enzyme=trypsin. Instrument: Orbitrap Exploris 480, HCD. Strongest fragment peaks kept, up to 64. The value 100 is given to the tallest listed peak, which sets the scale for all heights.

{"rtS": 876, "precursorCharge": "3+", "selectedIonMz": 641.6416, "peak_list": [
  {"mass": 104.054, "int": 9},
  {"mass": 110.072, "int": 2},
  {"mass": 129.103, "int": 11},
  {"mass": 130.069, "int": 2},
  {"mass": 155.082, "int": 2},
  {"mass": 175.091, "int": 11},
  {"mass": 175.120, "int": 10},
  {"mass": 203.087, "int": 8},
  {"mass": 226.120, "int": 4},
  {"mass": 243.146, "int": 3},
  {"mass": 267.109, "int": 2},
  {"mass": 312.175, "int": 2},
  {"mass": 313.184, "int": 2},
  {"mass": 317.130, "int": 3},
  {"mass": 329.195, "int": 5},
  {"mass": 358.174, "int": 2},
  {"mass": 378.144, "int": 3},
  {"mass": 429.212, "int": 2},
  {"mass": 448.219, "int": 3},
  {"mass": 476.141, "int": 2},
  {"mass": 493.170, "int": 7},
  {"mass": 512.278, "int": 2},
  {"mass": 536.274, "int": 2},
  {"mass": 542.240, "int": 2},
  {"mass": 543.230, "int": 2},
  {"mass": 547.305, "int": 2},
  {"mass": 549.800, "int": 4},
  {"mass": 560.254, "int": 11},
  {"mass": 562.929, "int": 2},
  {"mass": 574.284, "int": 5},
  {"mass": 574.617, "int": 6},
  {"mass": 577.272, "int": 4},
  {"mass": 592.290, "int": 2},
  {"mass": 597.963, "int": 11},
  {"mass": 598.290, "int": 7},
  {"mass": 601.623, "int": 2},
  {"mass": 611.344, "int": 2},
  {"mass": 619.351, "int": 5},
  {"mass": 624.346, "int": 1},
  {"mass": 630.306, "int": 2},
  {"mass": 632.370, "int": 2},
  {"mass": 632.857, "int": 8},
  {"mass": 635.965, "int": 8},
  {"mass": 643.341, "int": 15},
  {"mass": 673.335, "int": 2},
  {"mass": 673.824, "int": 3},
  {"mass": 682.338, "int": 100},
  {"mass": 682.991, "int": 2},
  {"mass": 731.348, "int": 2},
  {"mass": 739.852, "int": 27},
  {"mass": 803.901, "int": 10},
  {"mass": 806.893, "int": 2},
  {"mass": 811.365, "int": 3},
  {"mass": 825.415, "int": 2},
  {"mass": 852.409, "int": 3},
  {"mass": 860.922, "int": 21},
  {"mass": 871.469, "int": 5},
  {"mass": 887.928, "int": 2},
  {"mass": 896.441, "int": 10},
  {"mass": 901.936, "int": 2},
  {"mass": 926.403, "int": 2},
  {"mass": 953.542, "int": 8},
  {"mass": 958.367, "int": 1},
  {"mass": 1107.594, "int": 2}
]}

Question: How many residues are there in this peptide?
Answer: The peptide has 17 residues.

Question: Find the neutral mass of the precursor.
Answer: 1921.903 Da; that is (m/z − 1.00728) times 3.

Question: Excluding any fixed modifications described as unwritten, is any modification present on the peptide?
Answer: The answer is no.

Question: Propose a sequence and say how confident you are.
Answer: MANKDPLARDFSESGER
Assignment confidence: very high

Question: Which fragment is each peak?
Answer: 104.054 [imm M], 175.091 [a_2], 175.120 [y_1], 203.087 [b_2], 243.146 [int NK], 317.130 [b_3], 358.174 [int NKD], 429.212 [int ANKD], 448.219 [y_4], 542.240 [b_5-H2O], 543.230 [b_5-NH3], 560.254 [b_5], 574.284 [y_15 3+], 574.617 [y_15 3+ iso1], 577.272 [y_10 2+], 597.963 [y_16 3+], 635.965 [precursor-NH3 3+], 673.335 [y_12-H2O 2+], 682.338 [y_12 2+], 731.348 [y_13-NH3 2+], 739.852 [y_13 2+], 803.901 [y_14 2+], 811.365 [y_7], 852.409 [y_15-NH3 2+], 860.922 [y_15 2+], 887.928 [y_16-NH3 2+], 896.441 [y_16 2+]